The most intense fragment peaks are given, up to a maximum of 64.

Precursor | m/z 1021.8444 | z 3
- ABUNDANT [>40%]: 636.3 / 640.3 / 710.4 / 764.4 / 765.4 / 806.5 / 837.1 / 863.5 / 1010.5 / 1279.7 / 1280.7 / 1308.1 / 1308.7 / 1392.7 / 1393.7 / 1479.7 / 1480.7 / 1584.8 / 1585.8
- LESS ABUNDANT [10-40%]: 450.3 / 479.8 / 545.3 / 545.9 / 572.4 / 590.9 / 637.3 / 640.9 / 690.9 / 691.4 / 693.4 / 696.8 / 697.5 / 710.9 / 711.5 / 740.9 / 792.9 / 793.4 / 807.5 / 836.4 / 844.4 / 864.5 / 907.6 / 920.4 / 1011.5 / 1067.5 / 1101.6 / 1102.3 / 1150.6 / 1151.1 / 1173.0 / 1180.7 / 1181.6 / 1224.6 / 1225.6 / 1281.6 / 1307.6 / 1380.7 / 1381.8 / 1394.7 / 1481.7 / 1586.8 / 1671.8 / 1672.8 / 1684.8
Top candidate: [+304.2071]-ESATITC[+57.0215]LVTGFSPADVFVQWM[+15.9949]QR
Confidence in the match: 99%
Elemental formula: C130[13C]7H212N32[15N]2O41S2; Error: -1.7 ppm; Intensity explained: 69%; Cleavages seen: 15 of 23; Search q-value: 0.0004; Neutral mass: 3062.511 Da; Residues the ladder does not order: E1-T4, G11-F12, P14-A15, D16-V17, M22-R24
Marked peaks: y5 764.4; y11 1392.7; y11 M+1 1393.7; b12 1584.8; b12 M+1 1585.8; b9 1279.7; b21²⁺ 1308.1; y7 1010.5; y4 636.3; y5 M+1 765.4; y6 863.5; b9 M+1 1280.7; y12 M+1 1480.7; b5 806.5; y12 1479.7; y7 M+1 1011.5; b10 1380.7; y6 M+1 864.5; b13 M+1 1672.8; y3 450.3; b13²⁺ 836.4; b13 1671.8; b8 1180.7; b8²⁺ 590.9; y4 M+1 637.3; b19²⁺ 1150.6; b10²⁺ 690.9; b6 907.6; b12²⁺ 792.9; y9 1224.6; b5 M+1 807.5; y11²⁺ 696.8; b7 1067.5; b8 M+1 1181.6; b15²⁺ 920.4; y9 M+1 1225.6; b4 693.4

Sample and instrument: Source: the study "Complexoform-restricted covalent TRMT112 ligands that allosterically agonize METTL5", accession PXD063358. Organism: Homo sapiens. Conditions of this sample: strain: Ramos; material: cells; extract: streptavidin enrichment of probe-labelled proteins (protein-directed ABPP); method: TMT multiplex, MS3, Orbitrap; multiplexed conditions: DMSO or competitors FWG-1A, FWG-1B, FWG-2A, FWG-2B (50 µM, 3 h) followed by alkyne probes FWG-3A, FWG-3B, FWG-4A, FWG-4B (10 µM, 1 h); fraction: 10. Enzyme: trypsin. Tandem mass spectra were obtained by CID. Low-resolution MS/MS; allow 0.5 m/z on fragment masses.